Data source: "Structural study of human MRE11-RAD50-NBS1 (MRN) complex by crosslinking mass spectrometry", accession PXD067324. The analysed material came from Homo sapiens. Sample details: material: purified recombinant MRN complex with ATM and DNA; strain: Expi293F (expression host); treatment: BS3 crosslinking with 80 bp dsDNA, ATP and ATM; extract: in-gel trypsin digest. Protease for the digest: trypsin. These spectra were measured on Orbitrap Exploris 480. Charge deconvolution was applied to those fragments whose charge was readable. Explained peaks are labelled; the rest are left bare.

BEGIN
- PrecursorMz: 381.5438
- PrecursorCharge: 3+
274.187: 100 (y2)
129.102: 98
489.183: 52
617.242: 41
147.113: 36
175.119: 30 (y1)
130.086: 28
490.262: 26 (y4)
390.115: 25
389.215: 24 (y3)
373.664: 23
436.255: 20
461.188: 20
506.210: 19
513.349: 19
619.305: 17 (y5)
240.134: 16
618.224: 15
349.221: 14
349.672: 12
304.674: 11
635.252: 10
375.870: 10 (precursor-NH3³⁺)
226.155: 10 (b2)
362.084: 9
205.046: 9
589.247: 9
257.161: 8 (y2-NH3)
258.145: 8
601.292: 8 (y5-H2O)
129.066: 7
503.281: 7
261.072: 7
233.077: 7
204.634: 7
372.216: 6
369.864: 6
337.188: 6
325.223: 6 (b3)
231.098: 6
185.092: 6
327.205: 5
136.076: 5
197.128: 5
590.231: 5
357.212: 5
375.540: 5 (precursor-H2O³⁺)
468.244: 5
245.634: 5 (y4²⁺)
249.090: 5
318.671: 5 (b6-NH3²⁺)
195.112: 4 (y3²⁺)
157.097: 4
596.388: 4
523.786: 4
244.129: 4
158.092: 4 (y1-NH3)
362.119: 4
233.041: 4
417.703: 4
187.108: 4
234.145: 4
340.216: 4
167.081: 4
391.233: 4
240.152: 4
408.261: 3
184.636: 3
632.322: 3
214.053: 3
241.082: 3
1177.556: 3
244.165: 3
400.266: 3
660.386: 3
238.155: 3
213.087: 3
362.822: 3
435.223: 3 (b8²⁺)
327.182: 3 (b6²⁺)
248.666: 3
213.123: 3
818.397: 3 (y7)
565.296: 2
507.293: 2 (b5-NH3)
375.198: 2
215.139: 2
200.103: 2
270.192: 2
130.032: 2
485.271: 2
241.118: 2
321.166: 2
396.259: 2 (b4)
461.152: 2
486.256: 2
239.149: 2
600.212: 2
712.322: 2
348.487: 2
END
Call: PKVAQETDVR - very strong
Modified residues: none; Elemental formula: C48H83N15O17; Monoisotopic mass: 1141.6091 Da; Mass error: +0.4 ppm; Explained intensity: 27%; Bonds covered: 8 of 9; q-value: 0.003; From protein: DNA repair protein RAD50 (RAD50, Q92878); Protein positions: 70-79; Measured neutral mass: 1141.610 Da; Specificity: one end was not made by the enzyme